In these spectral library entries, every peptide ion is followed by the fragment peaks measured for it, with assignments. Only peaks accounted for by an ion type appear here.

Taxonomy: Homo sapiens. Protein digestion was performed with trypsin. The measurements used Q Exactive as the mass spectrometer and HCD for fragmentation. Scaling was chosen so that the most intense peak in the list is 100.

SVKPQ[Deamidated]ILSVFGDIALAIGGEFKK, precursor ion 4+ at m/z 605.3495
129.1032 60 y1-H2O
147.1137 14 y1
159.1138 70 a2
185.1298 14 int. IA
187.1085 24 b2
201.1248 16 int. LS
227.1041 30 int. PQ[Deamidated]
276.1729 16 int. FK
286.1407 23 int. GDI
320.1263 71 int. FGD
340.1886 46 int. PQ[Deamidated]I
357.1787 34 int. GDIA
391.1606 20 int. GGEF
405.2147 21 int. EFK
422.2790 16 y3
453.2747 14 int. PQ[Deamidated]IL
468.2827 29 b9-H2O^2
541.3014 50 b5
608.3466 20 y5
654.3859 100 b6
659.8733 31 y13^2
665.3666 98 y6
733.4078 60 y14^2
767.4736 26 b7
778.4503 61 y7
836.4963 29 b8-H2O
849.4876 92 y8
854.5067 26 b8
962.5736 68 y9
1033.6112 87 y10
1146.7053 17 y11
1318.7450 21 y13
1465.8141 13 y14
Probability correct: 95%

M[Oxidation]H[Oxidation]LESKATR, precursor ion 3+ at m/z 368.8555
158.0933 9 y1-NH3
175.1201 40 y1
215.1397 7 int. LE-CO
216.1354 10 int. SK
229.6409 6 y4-NH3^2
237.0997 11 b2-CH4SO
243.1341 7 int. LE
259.1415 9 y2-NH3
276.1683 31 y2
281.6707 7 y5^2
301.0983 7 b2
329.1946 5 y3-H2O
337.1878 9 y6-H2O^2
347.2057 100 y3
402.7343 10 y7^2
475.3026 12 y4
562.3345 23 y5
673.3694 4 y6-H2O
691.3771 10 y6
804.4604 9 y7
Probability correct: 90%

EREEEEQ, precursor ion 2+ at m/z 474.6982
129.0661 28 y1-H2O
130.0502 68 y1-NH3
147.0767 57 y1
258.1085 14 y2-H2O
259.0924 16 y2-NH3
268.1407 12 b2-H2O
269.1246 14 b2-NH3
286.1514 13 b2
415.1934 18 b3
516.2404 20 a4
526.2263 21 b4-H2O
544.2367 49 b4
645.2842 33 a5
655.2688 28 b5-H2O
673.2793 100 b5
774.3277 68 a6
784.3094 22 b6-H2O
802.3199 98 b6
Probability correct: 99%